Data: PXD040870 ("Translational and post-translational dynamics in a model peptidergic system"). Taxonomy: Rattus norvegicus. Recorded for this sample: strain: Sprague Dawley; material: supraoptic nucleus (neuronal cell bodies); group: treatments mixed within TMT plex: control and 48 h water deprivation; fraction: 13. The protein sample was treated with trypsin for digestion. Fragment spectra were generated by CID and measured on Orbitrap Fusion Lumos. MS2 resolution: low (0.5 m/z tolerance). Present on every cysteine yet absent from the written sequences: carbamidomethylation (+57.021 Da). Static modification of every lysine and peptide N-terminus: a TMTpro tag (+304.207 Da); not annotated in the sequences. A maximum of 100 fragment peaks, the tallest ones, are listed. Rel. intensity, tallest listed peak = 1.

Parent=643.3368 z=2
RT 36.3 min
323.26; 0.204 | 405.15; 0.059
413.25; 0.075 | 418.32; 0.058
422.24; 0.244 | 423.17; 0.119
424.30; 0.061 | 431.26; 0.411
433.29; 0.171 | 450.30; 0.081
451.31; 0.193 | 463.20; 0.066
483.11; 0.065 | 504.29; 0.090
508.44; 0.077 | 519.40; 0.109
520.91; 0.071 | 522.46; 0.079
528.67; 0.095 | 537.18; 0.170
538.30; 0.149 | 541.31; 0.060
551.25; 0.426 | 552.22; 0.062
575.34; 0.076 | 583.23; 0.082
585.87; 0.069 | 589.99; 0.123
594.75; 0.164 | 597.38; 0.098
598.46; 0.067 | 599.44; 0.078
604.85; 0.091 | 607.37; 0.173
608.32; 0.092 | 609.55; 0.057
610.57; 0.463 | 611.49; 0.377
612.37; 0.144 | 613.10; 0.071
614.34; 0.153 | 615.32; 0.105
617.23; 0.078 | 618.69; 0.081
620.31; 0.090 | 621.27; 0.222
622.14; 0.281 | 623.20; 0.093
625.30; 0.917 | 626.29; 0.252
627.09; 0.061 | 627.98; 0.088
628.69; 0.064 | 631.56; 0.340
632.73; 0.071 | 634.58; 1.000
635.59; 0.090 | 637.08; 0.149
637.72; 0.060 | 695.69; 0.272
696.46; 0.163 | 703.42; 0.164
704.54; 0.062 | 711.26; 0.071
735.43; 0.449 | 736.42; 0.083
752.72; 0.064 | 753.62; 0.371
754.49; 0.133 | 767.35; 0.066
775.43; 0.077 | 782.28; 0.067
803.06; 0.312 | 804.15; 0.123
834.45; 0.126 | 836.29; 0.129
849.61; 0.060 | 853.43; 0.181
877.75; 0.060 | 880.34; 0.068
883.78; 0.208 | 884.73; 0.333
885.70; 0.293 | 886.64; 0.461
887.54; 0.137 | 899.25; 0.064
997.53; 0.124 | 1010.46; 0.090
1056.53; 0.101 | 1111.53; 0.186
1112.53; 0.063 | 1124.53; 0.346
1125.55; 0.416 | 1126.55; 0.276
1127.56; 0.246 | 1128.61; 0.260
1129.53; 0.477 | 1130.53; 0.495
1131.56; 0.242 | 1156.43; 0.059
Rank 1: QAAQMYNR [very likely, 90%]
Precursor mass error: +1.6 ppm; Intensity explained: 14%; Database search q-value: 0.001; Neutral mass: 1284.659 Da; Residues whose order the peaks leave open: none
Marked peaks:
583.23,y4
711.26,y5
782.28,y6
853.43,y7
433.29,b1
504.29,b2
575.34,b3
703.42,b4
834.45,b5
997.53,b6
1111.53,b7
405.15,a1
634.58,parent-H2O^2
704.54,b4 isotope
1112.53,b7 isotope